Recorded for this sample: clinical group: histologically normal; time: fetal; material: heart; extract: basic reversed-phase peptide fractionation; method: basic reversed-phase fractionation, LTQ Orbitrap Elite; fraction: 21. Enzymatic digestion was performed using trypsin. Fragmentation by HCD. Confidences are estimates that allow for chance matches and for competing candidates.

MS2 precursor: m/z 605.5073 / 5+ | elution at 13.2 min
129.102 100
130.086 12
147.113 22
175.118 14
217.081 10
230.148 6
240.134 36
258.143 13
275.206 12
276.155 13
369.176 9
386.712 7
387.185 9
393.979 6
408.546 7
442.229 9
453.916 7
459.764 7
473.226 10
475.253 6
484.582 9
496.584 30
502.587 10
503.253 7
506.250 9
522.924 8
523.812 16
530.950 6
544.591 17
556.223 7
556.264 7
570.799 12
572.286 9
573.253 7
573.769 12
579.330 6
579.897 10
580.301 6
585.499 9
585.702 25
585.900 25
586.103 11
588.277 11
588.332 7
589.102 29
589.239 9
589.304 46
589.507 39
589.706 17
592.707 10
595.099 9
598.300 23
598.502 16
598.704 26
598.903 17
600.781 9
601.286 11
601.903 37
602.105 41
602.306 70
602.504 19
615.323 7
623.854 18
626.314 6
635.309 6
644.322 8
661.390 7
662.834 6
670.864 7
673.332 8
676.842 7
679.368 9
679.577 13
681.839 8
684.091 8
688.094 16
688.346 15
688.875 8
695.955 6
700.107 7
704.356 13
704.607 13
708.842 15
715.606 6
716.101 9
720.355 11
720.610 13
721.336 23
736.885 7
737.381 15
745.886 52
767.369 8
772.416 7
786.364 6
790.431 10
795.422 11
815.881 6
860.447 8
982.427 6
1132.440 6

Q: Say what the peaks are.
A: 147.113 = y1 +K, 275.206 = y2 +K, 661.390 = y5 +EKE, 790.431 = y6 +E, 459.764 = y7^2 +K, 523.812 = y8^2 +K, 588.332 = y9^2 +E, 623.854 = y10^2 +A, 745.886 = y12^2 +DE, 795.422 = y13^2 +V, 258.143 = b2 +EK, 387.185 = b3 +E, 772.416 = b6 +KKE, 386.712 = b6^2, 767.369 = b12^2, 129.102 = y1-18, 130.086 = y1-17, 579.330 = y9-18^2, 679.368 = y11-18^2, 736.885 = y12-18^2, 240.134 = b2-18, 369.176 = b3-18, 442.229 = b7-18^2, 570.799 = b9-18^2, 708.842 = b11-18^2, 815.881 = b13-18^2, 230.148 = a2, 592.707 = p-64^5, 601.903 = p-18^5, 602.105 = p-17^5, 602.306 = p-17^5 isotope, 602.504 = p-17^5 2nd isotope

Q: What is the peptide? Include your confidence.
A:
1. EKEKKEEEKM[Oxidation]EVDEAEKKEEKEKK, 0.99

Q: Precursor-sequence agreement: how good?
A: Theory gives m/z 605.5076; the error is then -0.5 ppm.

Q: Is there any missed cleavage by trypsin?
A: 8 in total, after K2, K4, K5, K9, K17, K18, K21 and K23.